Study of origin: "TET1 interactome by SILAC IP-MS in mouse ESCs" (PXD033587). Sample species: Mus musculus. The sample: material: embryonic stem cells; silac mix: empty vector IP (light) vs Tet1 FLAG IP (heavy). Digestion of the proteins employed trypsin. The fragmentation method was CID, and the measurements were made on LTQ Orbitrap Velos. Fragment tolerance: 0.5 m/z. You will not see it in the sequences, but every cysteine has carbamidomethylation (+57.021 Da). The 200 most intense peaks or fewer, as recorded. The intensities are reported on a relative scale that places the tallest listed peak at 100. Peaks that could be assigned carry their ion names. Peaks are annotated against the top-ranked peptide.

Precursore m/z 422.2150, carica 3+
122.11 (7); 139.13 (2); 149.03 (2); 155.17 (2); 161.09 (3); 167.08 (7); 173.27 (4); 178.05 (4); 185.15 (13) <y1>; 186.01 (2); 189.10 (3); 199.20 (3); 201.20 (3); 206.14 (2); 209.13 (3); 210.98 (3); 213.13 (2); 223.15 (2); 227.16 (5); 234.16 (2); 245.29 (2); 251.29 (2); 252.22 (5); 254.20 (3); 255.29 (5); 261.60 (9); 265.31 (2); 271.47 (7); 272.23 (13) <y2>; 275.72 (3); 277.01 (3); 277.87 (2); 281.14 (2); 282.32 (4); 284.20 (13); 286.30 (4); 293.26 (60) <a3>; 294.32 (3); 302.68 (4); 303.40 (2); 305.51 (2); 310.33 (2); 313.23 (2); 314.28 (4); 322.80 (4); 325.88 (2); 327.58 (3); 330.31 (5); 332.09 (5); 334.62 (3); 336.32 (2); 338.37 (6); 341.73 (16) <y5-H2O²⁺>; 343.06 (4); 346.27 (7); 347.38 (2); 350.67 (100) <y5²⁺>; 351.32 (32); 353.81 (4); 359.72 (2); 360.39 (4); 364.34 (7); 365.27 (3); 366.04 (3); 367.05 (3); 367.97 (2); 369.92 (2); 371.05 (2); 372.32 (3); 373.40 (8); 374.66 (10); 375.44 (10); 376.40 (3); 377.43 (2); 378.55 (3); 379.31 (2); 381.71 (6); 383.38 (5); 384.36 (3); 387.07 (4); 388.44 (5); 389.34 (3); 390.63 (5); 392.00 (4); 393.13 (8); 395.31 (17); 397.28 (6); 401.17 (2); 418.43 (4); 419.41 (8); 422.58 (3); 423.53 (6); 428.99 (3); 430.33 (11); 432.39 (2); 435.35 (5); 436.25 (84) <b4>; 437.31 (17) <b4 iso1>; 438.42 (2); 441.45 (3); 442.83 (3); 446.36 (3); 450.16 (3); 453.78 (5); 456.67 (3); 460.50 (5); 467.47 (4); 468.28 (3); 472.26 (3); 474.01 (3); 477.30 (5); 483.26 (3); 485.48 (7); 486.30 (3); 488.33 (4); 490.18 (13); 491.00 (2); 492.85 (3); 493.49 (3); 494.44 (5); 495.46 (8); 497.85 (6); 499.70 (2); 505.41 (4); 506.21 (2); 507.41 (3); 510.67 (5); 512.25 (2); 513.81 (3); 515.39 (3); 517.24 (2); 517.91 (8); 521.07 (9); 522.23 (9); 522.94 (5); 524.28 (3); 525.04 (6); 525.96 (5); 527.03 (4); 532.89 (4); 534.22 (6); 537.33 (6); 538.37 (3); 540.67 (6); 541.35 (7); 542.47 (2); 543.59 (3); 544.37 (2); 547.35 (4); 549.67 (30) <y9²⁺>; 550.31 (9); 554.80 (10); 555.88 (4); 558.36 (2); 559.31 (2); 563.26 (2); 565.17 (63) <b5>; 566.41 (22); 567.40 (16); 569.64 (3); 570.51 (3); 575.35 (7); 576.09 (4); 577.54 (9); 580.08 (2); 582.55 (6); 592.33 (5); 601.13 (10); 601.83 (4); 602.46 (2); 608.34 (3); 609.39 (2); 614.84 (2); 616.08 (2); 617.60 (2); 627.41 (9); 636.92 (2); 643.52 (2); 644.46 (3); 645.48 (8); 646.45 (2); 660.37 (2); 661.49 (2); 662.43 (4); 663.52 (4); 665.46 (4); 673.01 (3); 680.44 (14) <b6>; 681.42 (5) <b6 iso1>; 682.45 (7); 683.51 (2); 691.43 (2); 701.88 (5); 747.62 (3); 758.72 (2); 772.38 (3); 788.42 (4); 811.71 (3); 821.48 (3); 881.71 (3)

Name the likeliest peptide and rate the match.
#1 R[Label:13C(6)15N(4)]GPDEDR[Label:13C(6)15N(4)]FSR[Label:13C(6)15N(4)] (prob. 99%)

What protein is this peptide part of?
Eukaryotic translation initiation factor 3 subunit A (Eif3a, P23116), residues 970 to 979.

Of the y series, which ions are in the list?
y1, y2, y5 and y9.